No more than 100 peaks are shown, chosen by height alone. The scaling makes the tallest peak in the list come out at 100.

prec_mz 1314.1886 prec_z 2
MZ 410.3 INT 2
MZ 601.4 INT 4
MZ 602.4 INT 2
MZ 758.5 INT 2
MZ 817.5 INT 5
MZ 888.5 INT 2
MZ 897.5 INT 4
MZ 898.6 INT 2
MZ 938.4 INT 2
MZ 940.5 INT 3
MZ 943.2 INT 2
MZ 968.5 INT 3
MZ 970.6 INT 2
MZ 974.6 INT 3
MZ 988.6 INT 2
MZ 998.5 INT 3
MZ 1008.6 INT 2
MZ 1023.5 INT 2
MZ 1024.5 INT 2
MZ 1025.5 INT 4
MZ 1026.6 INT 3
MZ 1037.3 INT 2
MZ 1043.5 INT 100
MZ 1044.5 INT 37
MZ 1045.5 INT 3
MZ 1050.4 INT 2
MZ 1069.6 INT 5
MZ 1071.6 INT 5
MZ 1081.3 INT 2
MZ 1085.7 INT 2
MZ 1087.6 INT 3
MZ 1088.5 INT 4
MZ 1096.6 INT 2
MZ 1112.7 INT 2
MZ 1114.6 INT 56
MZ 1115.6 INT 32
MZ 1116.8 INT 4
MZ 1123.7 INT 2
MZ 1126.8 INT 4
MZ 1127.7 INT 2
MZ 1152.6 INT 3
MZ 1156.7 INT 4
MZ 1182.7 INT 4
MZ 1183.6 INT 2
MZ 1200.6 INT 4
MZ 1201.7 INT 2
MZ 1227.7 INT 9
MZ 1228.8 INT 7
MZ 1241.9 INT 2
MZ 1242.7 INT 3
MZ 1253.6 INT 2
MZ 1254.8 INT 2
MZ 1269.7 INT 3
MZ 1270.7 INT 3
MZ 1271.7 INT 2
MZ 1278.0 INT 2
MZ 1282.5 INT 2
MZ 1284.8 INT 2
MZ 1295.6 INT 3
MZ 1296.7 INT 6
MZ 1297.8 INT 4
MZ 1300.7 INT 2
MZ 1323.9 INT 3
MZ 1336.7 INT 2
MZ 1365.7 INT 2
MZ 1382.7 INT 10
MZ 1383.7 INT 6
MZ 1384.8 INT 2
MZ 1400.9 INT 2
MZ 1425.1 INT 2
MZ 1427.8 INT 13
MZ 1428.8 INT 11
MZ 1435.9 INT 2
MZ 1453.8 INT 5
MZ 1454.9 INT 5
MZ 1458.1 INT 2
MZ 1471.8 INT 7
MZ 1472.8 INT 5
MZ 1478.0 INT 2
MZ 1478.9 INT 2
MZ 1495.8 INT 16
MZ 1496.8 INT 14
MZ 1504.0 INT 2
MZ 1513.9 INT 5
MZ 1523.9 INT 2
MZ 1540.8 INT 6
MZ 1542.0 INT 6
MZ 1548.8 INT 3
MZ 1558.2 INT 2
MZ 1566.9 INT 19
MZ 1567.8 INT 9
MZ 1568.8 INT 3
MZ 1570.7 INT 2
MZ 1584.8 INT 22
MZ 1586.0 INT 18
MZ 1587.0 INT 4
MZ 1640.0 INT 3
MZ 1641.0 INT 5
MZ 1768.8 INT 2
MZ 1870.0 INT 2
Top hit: IETDIDATEVILSLAPETN(deam)GQVAVK
Match confidence: strong
Molecular formula: C114H191N27O43
Theoretical neutral mass: 2626.3589 Da
Share of listed intensity explained: 71%
Cleavages seen: 9 of 24
Precursor neutral mass: 2626.363 Da
Order not fixed by the main ion series: I1-A7, T8-E9, L12-S13, P16-E17, T18-N19, G20-K25
Matched peaks: 601.4 (y6), 758.5 (b7), 817.5 (y8), 988.6 (b9), 1025.5 (y10-H2O), 1043.5 (y10), 1044.5 (y10 isotope), 1069.6 (b10-H2O), 1087.6 (b10), 1096.6 (y11-H2O), 1114.6 (y11), 1115.6 (y11 isotope), 1182.7 (b11-H2O), 1200.6 (b11), 1201.7 (b11 isotope), 1227.7 (y12), 1228.8 (y12 isotope), 1295.6 (b12-H2O), 1382.7 (b13-H2O), 1383.7 (b13-H2O isotope), 1427.8 (y14), 1428.8 (y14 isotope), 1495.8 (b14-H2O), 1496.8 (b14-H2O isotope), 1513.9 (b14), 1540.8 (y15), 1542.0 (y15 isotope), 1566.9 (b15-H2O), 1567.8 (b15-H2O isotope), 1584.8 (b15), 1586.0 (b15 isotope), 1640.0 (y16)

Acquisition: Species listed for the study: Bathymodiolus thermophilus and Bathymodiolus azoricus. Experimental condition: material: gill tissue. Proteins were proteolysed with trypsin. Low-resolution MS/MS; allow 0.5 m/z on fragment masses.